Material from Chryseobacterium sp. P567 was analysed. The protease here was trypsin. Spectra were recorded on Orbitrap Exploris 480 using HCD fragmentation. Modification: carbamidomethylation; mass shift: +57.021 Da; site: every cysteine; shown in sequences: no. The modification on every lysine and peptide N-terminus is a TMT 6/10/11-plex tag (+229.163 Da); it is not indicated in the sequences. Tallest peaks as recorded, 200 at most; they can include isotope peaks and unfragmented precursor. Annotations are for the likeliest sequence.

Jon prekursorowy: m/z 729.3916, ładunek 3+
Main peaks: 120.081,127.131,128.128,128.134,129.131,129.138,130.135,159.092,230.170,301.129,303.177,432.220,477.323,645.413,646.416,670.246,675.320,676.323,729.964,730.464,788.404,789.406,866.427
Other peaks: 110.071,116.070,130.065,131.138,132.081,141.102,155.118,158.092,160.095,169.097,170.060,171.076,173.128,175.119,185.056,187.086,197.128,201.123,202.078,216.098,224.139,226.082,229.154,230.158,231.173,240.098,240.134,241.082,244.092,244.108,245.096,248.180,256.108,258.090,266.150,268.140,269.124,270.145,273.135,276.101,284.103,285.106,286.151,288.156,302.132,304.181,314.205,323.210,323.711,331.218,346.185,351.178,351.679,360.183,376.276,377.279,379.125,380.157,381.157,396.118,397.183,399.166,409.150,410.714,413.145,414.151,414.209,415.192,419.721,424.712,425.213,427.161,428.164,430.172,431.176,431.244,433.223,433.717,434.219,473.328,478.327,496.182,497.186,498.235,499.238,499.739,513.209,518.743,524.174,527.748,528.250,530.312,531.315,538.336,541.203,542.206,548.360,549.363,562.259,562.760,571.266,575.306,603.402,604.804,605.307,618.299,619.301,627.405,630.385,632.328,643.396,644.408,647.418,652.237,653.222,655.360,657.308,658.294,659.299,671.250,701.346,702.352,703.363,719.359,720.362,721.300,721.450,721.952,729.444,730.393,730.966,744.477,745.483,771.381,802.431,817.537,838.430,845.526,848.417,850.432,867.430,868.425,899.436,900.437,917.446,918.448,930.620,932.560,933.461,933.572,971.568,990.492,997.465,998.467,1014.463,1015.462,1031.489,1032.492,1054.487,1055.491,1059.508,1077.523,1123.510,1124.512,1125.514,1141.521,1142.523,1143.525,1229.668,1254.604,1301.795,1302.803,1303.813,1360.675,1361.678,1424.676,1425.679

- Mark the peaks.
  376.276 y_1 +K, 477.323 y_2 +T, 548.360 y_3 +A, 645.413 y_4 +P, 323.210 y_4²⁺, 744.477 y_5 +V, 845.526 y_6 +T, 932.560 y_7 +S, 331.218 b_1 +T, 575.306 b_3 +PM(ox), 632.328 b_4 +G, 719.359 b_5 +S, 866.427 b_6 +F, 997.465 b_7 +M, 1054.487 b_8 +G, 1141.521 b_9 +S, 1254.604 b_10 +L, 627.405 y_4-H2O, 314.205 y_4-H2O²⁺, 655.360 b_5-CH4SO, 701.346 b_5-H2O, 802.431 b_6-CH4SO, 848.417 b_6-H2O, 990.492 b_8-CH4SO, 1077.523 b_9-CH4SO, 1123.510 b_9-H2O, 1424.676 b_12-H2O, 838.430 a_6, 258.090 int MGS-H2O, 270.145 int PAT, 276.101 int MGS, 288.156 int SLS, 120.081 imm F, 230.170 whole tag, 127.131 tag reporter, 128.128 tag reporter, 128.134 tag reporter, 129.131 tag reporter, 129.138 tag reporter, 130.135 tag reporter, 131.138 tag reporter, 231.173 whole tag 13C, 323.711 y_4²⁺ 13C, 377.279 y_1 13C, 478.327 y_2 13C, 549.363 y_3 13C, 646.416 y_4 13C, 647.418 y_4 13C2, 702.352 b_5-H2O 13C, 720.362 b_5 13C, 745.483 y_5 13C, 867.430 b_6 13C, 868.425 b_6 13C2, 998.467 b_7 13C, 1055.491 b_8 13C, 1124.512 b_9-H2O 13C, 1125.514 b_9-H2O 13C2, 1142.523 b_9 13C, 1143.525 b_9 13C2, 1425.679 b_12-H2O 13C

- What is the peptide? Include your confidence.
  TPM(ox)GSFMGSLSTVPATK
Assignment confidence: 0.99

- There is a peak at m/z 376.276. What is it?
  The ion y_1 gives the peak at m/z 376.276; it corresponds to the last residue (K), charge 1+.